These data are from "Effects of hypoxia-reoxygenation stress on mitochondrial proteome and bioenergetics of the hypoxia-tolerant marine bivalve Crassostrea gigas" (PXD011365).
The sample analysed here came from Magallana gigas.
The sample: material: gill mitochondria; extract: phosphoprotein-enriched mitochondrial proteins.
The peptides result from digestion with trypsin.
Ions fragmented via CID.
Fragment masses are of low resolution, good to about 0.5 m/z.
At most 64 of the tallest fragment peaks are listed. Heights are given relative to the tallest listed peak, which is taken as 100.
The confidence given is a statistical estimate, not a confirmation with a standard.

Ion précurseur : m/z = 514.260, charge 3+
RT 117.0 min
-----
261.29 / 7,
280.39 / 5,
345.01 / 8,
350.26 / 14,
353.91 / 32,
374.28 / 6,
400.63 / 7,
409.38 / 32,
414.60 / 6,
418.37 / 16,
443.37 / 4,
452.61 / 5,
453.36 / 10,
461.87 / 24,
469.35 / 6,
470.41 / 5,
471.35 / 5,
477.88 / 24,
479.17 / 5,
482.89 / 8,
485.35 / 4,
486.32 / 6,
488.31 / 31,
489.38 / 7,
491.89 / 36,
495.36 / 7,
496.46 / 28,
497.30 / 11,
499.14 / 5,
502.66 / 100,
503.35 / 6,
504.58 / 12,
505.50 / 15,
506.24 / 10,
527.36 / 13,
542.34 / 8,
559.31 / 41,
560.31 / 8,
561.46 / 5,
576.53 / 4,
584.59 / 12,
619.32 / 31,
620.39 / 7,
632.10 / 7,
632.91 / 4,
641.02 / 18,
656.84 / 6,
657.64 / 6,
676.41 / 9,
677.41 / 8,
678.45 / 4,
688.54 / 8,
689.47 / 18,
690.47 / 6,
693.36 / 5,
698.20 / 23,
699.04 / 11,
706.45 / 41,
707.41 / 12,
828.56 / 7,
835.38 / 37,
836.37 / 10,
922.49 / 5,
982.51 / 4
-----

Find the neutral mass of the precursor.
Computed: 1539.758 Da. Method: (m/z − 1.00728) × 3.

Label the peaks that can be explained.
261.29 is y2 +NK, 374.28 is y3 +L, 488.31 is y4 +N, 559.31 is y5 +A, 706.45 is y6 +F, 922.49 is y8 +SE, 461.87 is y8++, 506.24 is b4, 619.32 is b5 +L, 982.51 is b8 +SEF, 491.89 is b8++, 527.36 is b9++ +A, 584.59 is b10++ +N, 641.02 is b11++ +L, 542.34 is y5-NH3, 353.91 is y6++ or b6++, 409.38 is b7-H2O++ or y7-H2O++, 418.37 is y7++ or b7++, 835.38 is b7 or y7, 489.38 is y4 isotope, 560.31 is y5 isotope, 620.39 is b5 isotope, 707.41 is y6 isotope

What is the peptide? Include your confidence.
KDDFLSEFANLNK
Reliability: 99%
Not ruled out: none in contention

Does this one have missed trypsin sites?
Number missed: 1, directly after K1.

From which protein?
protein-tyrosine-phosphatase (A0A8W8P535), residues 647 to 659 (other genes whose proteins hold it: 1).